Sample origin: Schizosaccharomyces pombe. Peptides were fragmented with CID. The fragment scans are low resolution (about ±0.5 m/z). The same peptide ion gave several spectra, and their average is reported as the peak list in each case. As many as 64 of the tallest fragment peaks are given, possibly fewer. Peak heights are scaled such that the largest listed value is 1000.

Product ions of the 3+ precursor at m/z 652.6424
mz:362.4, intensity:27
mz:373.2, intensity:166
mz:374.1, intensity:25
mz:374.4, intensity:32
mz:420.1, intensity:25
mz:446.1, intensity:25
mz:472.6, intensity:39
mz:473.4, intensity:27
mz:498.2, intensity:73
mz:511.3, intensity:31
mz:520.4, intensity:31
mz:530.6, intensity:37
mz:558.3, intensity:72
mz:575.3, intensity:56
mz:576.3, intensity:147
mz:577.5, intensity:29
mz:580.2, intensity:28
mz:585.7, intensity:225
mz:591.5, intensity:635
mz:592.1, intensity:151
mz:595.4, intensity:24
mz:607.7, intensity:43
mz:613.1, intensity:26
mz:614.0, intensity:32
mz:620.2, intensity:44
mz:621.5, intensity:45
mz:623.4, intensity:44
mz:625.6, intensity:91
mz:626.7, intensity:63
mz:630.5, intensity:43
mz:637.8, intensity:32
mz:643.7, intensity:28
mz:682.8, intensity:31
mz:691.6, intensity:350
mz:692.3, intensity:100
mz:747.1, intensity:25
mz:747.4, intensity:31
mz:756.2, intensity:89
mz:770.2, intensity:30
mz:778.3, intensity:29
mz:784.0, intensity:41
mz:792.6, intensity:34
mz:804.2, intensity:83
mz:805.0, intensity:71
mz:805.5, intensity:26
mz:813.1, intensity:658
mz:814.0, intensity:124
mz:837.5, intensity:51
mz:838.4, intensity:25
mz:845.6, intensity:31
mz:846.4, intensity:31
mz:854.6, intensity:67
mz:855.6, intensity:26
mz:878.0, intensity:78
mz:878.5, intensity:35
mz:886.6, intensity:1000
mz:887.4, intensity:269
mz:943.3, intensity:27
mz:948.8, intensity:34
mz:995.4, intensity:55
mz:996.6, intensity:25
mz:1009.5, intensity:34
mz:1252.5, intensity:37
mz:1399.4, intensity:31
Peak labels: {"y3": 373.2, "y3 13C": 374.1, "b4": 446.1, "b5-NH3": 558.3, "b5": 575.3, "y12++": 576.3, "y17-H2O+++ or y17-NH3+++": 585.7, "y17+++": 591.5, "y14++": 691.6, "y15++": 756.2, "b16++": 792.6, "y16-H2O++ or y16-NH3++": 804.2, "b7": 805.5, "y16++": 813.1, "y8": 837.5, "y8 13C": 838.4, "y17++": 886.6, "y10": 995.4, "y10 13C": 996.6}
Candidates, best first:
* ALM(+15.99)NETEGVSANGGHVPEK: 99%
Mods: oxidation on M3; Elemental formula: C80H130N24O31S; Matched intensity: 63%